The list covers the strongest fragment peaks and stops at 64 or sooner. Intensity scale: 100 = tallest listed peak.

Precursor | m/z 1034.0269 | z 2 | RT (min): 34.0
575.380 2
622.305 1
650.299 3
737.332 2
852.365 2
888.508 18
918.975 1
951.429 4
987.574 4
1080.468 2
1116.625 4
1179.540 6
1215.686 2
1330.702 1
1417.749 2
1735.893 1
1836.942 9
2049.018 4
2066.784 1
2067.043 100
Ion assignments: y5 = 575.380, y8 +PSE = 888.508, y9 +V = 987.574, y10 +E = 1116.625, y11 +V = 1215.686, y12 +D = 1330.702, y13 +S = 1417.749, y17 = 1735.893, y18 +T = 1836.942, y18²⁺ = 918.975, b7 = 650.299, b8 +S = 737.332, b9 +D = 852.365, b10 +V = 951.429, b11 +E = 1080.468, b12 +V = 1179.540, a7 = 622.305, p = 2067.043
Suggested sequence: VMTGGGFSDVEVPSELTLTK [0.90]
Modified residues: none; Calculated monoisotopic mass: 2066.0242 Da; Mass error: +7.3 ppm; Intensity explained: 97%; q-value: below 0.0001; Measured neutral mass: 2066.039 Da

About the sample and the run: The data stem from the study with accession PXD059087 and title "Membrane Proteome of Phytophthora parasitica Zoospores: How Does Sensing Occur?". Organism of origin: Phytophthora nicotianae. Sample conditions: material: zoospore flagella membrane fraction; time: zoospore stage; medium: V8 liquid medium, then 2% water agar for 7 days, zoospores released in water; extract: membrane-enriched (Mem-PER), SDS-PAGE gel band in-gel tryptic digest. Proteins were subjected to digestion with trypsin. For these measurements the instrument was timsTOF Pro.